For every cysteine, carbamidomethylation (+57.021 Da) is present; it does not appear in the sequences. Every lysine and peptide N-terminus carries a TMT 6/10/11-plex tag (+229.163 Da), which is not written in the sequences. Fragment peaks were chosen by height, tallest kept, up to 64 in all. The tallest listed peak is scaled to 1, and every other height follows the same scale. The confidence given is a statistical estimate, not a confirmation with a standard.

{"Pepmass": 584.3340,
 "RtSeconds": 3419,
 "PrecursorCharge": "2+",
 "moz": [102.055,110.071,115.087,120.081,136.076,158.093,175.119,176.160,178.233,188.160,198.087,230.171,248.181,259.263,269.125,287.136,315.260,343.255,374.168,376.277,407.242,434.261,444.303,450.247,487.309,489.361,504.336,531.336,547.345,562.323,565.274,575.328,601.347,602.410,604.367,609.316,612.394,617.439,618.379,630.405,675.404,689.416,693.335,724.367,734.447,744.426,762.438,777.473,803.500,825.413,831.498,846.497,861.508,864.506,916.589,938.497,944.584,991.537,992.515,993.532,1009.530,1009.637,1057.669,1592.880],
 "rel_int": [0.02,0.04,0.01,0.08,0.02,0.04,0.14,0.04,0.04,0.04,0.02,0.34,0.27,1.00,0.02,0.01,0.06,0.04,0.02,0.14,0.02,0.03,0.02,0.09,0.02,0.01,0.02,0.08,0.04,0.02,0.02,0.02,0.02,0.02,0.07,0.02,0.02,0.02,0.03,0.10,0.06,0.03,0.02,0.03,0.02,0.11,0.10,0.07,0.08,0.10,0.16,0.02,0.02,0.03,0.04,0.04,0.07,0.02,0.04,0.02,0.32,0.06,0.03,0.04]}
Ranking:
* ITSVFSER - 0.99
Bonds covered: 7 of 7
Taxon: Bacillus subtilis
Observed mass: 1166.653 Da
Order not shown by the fragments: none
Ions assigned:
* 102.055 = Imm-E
* 120.081 = Imm-F
* 158.093 = y1-NH3
* 175.119 = y1
* 230.171 = cleaved tag
* 287.136 = y2-NH3
* 315.260 = a1
* 343.255 = b1
* 374.168 = y3-NH3
* 444.303 = b2
* 531.336 = b3
* 575.328 = parent-H2O++
* 602.410 = a4
* 612.394 = b4-H2O
* 630.405 = b4
* 724.367 = y6
* 777.473 = b5
* 825.413 = y7
* 846.497 = b6-H2O
* 864.506 = b6
Apparently also in the isolation window: GFIGASVEAANQK (3+), giving y1 376.277, b2 434.261, y2 504.336, b3 547.345, b4 604.367, y3 618.379, b5 675.404, y4 689.416, b6 762.438, b7 861.508

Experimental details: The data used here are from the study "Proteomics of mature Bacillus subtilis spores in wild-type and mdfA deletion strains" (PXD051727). Species of origin: Bacillus subtilis PY79. Sample conditions: strain: PY79; material: mature spores; extract: high pH reversed-phase peptide fraction; fraction: 6. Enzymatic digestion was performed using trypsin. Mass spectrometer used: Orbitrap Fusion.